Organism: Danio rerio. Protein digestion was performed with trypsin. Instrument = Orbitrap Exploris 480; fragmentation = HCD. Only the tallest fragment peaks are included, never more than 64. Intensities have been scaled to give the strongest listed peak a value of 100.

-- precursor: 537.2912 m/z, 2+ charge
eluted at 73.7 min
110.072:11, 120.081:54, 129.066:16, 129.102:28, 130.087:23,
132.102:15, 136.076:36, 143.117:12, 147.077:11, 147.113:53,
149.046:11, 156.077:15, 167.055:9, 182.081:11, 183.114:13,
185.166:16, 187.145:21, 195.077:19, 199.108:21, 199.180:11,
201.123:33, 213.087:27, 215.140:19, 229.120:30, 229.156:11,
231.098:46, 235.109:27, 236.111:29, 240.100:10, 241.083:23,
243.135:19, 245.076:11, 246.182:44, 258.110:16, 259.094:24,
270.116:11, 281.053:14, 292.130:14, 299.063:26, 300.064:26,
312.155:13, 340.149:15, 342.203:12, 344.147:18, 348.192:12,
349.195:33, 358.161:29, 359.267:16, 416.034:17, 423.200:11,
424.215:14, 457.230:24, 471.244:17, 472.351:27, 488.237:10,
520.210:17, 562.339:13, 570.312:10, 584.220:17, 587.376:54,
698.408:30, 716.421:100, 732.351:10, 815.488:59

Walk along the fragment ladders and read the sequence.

Precursor record: m/z 537.2912 | charge 2+ | neutral mass 1072.568 Da.

y series from the C-terminal end, starting value H2O + H+ (19.018):
y1 147.113: +128.095 = K
y2 246.182: +99.069 = V
y3 359.267: +113.085 = L/I
y4 472.351: +113.084 = L/I
y5 587.376: +115.025 = D
y6 716.421: +129.045 = E
y7 815.488: +99.067 = V
From the last y ion to the whole peptide (MH+): 258.09 = maybe E + E

b series, N-terminal residue first, counted from a proton (1.007):
b2 259.094: +258.087 = maybe E + E
b3 358.161: +99.067 = V

That gives [258.087 Da]VEDLLVK; these steps do not settle the rest. Mass does not tell L from I, so L stands for either.

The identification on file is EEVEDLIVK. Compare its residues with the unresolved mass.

258.087 Da is EE, whose residues add up to 258.085.
Whole peptide: calculated 1072.565 Da, measured 1072.568.

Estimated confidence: 99%
Ions assigned:
y1-H2O: 129.102
y1-NH3: 130.087
y1: 147.113
y2-NH3: 229.156
a2: 231.098
b2-H2O: 241.083
y2: 246.182
b2: 259.094
b3-H2O: 340.149
DLI internal: 342.203
VED internal: 344.147
b3: 358.161
y3: 359.267
VEDL internal: 457.230
EDLI internal: 471.244
y4: 472.351
b5-H2O: 584.220
y5: 587.376
y6-H2O: 698.408
y6: 716.421
y7: 815.488